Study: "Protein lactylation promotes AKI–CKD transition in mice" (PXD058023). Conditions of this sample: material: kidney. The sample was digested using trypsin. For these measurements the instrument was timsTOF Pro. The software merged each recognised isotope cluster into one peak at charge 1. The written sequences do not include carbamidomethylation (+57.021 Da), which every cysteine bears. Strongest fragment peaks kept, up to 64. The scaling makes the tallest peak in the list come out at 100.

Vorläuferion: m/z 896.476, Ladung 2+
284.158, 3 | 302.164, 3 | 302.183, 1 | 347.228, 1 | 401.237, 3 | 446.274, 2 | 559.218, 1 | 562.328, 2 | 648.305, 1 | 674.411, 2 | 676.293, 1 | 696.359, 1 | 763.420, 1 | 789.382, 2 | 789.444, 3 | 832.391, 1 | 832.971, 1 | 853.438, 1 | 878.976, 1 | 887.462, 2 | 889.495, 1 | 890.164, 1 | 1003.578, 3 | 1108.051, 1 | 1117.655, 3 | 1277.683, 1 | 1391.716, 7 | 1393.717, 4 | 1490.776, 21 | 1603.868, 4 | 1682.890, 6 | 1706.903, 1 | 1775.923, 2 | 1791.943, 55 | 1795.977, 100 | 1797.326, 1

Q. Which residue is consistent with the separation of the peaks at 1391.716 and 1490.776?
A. Difference 99.060, in line with valine (V) (residue mass 99.068).

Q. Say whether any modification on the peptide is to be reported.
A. Yes, the following: hydroxyisobutyrylation on K8.

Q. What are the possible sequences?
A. STIVDCLK(hib)DLDVSIK
Estimated probability: 0.90

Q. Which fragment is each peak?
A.
- 347.23: y3
- 674.41: y6
- 789.44: y7
- 1003.58: y8
- 1391.72: y11
- 696.36: y11^2
- 1490.78: y12
- 1603.87: y13
- 401.24: b4
- 676.29: b6
- 789.38: b7
- 284.16: b3-H2O
- 648.31: a6
- 887.46: prec-H2O^2
- 1791.94: prec